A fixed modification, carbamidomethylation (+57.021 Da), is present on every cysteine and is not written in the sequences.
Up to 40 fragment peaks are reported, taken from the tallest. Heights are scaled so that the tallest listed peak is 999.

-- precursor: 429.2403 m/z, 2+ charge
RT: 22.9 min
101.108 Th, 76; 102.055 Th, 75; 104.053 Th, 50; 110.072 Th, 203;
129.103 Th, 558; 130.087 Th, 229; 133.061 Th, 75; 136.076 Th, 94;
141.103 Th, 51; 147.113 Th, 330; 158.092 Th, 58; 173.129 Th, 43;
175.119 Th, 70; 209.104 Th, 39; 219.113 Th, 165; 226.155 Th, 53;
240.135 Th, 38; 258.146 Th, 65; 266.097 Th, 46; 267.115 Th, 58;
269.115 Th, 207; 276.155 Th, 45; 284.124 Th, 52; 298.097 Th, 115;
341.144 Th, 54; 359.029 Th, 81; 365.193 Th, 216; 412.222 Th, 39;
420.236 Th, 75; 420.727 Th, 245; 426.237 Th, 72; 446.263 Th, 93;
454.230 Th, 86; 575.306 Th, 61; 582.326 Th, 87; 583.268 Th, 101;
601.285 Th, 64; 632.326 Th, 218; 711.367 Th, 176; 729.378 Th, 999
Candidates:
1. KPGEGLEK (very high)
Elemental formula: C37H64N10O13; Explained intensity: 70%
Assigned peaks:
- 101.108: a1+
- 102.055: imm(E)
- 129.103: y1-H2O+
- 130.087: y1-NH3+
- 147.113: y1+
- 226.155: b2+
- 258.146: y2-H2O+
- 276.155: y2+
- 284.124: int PGE
- 341.144: int PGEG
- 365.193: y7++
- 412.222: b4+
- 420.236: p-H2O++
- 420.727: p-NH3++
- 446.263: y4+
- 454.230: int PGEGL
- 575.306: y5+
- 582.326: b6+
- 632.326: y6+
- 711.367: b7+
- 729.378: y7+

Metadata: A survey of the proteomes of about 100 taxonomically diverse organisms from all kingdoms of life (bacteria, archaea, protists, fungi, plants, animals), measured with one standardized workflow using a microstructured chromatography column. Eukaryotic digests were split into 8 high-pH reversed-phase fractions, while prokaryotes were measured as single runs. The data are used to compare proteome composition across species and to train peptide property prediction. Experimental condition: organism: Gallus gallus; fraction: high-pH fraction 7. Digestion: trypsin. Measured on Q Exactive (HCD).